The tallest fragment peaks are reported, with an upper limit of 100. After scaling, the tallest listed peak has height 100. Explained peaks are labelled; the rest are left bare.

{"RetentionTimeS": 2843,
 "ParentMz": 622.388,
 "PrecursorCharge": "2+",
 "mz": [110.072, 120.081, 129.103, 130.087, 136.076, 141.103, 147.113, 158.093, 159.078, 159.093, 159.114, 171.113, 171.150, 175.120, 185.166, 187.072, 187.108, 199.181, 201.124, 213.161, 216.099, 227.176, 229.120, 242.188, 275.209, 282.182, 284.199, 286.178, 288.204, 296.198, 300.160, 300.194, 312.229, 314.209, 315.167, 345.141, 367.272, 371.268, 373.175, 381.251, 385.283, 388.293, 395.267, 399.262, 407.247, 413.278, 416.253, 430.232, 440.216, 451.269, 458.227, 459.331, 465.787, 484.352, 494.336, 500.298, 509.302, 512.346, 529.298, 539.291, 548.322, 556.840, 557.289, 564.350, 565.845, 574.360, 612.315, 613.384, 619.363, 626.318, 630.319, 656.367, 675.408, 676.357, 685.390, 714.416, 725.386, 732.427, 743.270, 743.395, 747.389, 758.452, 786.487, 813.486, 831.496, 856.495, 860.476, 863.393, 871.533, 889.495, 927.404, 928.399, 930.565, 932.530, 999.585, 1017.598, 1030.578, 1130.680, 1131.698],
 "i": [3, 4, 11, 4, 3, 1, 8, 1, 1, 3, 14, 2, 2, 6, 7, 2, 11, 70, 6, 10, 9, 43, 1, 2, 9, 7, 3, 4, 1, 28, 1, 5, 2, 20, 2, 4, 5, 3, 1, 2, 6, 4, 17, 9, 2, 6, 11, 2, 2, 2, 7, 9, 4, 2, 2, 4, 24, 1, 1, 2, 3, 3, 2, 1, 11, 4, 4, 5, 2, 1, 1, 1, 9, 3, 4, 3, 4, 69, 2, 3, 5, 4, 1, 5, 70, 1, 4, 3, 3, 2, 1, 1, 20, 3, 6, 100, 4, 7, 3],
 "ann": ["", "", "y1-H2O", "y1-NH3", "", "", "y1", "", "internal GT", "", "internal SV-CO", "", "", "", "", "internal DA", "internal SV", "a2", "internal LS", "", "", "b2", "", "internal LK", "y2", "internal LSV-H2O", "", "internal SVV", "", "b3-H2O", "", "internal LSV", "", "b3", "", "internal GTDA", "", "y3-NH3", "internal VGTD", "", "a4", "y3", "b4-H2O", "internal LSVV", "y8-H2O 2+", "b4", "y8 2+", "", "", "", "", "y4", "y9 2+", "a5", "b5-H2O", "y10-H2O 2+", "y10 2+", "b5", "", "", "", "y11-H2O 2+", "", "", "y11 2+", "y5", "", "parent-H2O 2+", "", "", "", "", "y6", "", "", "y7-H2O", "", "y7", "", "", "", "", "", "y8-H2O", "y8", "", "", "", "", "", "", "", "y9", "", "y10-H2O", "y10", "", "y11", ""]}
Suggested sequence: ILSVVGTDALKK - 0.99
Formula: C56H102N14O17
Monoisotopic mass: 1242.7547 Da
Organism: Homo sapiens
Precursor neutral mass: 1242.761 Da
Order taken from the database: none

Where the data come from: The sample is from Homo sapiens. The method of fragmentation was HCD.